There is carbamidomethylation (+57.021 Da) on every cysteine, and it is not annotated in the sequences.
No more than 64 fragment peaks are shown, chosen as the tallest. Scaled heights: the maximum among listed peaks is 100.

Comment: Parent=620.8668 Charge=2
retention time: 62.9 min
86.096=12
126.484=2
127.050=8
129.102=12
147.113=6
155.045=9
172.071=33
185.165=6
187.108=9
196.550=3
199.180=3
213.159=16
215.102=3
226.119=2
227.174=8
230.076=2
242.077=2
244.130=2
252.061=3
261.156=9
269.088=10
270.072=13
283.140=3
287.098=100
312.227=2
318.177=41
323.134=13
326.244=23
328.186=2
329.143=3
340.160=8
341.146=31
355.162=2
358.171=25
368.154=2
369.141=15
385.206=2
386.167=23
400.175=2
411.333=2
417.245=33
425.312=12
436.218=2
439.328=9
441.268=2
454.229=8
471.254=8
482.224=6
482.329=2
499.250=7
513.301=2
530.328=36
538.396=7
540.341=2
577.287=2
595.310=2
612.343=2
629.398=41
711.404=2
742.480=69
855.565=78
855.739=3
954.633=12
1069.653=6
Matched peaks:
ion	m/z
y1	147.113
y2	261.156
y3	318.177
y4	417.245
y5	530.328
y6	629.398
y7	742.480
y8	855.565
y9	954.633
y10	1069.653
b2	172.071
b3	287.098
b4	386.167
b5	499.250
b7	711.404
y1-H2O	129.102
y2-NH3	244.130
y5-NH3	513.301
b2-NH3	155.045
b3-H2O	269.088
b3-NH3	270.072
b4-H2O	368.154
b4-NH3	369.141
b5-NH3	482.224
b6-NH3	595.310
a4	358.171
a5	471.254
int. VI-CO	185.165
int. DV-CO	187.108
int. II-CO	199.180
int. VI	213.159
int. DV	215.102
int. II	227.174
int. ND	230.076
int. VLV	312.227
int. VII	326.244
int. DVI	328.186
int. NDV	329.143
int. VIIV	425.312
int. IIVL	439.328
int. DVII	441.268
L/I immonium	86.096
Candidate: GNDVIIVLVGNK, high, 99%
Mods: none | Molecular formula: C55H97N15O17 | Theoretical neutral mass: 1239.7187 Da | Matched intensity: 86% | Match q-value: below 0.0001 | Residues whose order the peaks leave open: G1-N2

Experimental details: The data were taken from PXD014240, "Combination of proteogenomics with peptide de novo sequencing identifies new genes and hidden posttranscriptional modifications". The analysed material came from Sordaria macrospora. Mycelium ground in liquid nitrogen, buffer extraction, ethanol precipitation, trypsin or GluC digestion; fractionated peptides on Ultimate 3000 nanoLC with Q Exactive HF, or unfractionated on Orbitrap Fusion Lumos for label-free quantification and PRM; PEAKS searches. Sample details: strain: R19027 (wild type); genotype: wild type; genome: PRJNA391581; material: mycelium; time: 7 days; medium: BMM liquid medium; method: trypsin digestion, pH 8. Digestion enzyme: trypsin.